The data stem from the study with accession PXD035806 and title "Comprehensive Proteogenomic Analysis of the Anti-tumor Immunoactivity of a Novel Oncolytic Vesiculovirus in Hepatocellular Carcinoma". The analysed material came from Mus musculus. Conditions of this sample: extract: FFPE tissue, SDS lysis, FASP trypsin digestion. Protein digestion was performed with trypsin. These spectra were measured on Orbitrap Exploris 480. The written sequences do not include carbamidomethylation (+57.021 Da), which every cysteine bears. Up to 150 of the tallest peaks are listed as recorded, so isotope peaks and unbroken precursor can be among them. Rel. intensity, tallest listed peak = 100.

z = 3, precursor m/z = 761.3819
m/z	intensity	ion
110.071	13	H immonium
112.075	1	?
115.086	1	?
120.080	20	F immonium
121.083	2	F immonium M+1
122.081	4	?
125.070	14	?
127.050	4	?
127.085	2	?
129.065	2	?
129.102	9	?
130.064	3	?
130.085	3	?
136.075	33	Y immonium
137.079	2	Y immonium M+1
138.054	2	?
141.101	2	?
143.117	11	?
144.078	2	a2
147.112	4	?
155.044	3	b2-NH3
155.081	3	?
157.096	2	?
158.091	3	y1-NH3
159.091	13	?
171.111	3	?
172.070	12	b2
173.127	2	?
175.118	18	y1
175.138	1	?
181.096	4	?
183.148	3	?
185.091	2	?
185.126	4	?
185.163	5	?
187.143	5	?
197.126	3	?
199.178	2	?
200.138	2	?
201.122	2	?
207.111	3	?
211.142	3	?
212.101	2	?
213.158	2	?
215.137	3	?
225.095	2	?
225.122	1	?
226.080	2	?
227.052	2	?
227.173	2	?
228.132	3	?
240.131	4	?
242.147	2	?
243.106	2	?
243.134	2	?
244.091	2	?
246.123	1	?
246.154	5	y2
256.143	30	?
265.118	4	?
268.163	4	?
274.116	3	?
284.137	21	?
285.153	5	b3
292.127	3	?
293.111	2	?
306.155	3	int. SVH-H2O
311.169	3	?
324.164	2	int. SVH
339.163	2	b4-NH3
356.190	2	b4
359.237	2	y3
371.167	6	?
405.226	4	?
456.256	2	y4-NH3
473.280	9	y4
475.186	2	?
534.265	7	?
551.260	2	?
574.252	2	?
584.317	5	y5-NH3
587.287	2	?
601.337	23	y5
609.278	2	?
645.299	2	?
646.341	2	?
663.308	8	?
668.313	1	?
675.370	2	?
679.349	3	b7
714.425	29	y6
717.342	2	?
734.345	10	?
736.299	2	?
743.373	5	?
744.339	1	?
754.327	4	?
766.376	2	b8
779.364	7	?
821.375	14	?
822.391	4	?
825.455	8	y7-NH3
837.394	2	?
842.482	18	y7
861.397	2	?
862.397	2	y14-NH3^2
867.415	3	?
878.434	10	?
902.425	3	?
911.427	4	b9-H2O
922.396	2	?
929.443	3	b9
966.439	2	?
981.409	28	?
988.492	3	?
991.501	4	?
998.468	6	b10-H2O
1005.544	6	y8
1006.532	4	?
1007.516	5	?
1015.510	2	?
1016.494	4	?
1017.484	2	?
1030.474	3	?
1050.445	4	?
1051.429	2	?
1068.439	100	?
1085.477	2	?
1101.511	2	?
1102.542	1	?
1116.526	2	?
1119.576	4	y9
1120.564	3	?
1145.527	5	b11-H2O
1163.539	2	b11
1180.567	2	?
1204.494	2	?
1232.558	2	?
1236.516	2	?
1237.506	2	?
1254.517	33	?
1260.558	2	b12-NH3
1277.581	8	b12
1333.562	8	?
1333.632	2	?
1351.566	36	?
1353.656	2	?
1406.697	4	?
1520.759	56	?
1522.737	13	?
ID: GNLASVHSYSFNYQIQNLAR (99%)
Formula: C101H152N30O31; Monoisotopic mass: 2281.1240 Da; Precursor mass error: -0.0 ppm; Share of listed intensity explained: 29%; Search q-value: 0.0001; Source protein: Proteoglycan 3 (Prg3, Q9JL95); Position in protein: 132-151; Species: Mus musculus; Measured neutral mass: 2281.124 Da; Order not fixed by the main ion series: G1-N2, S5-H7, S10-F11
Another precursor seems to contribute: IIKPTLTQESAAYIAEEYSR/3 at m/z 761.73, with b2 227.173, y6 754.327, y7 867.415, y8 1030.474, y9 1101.511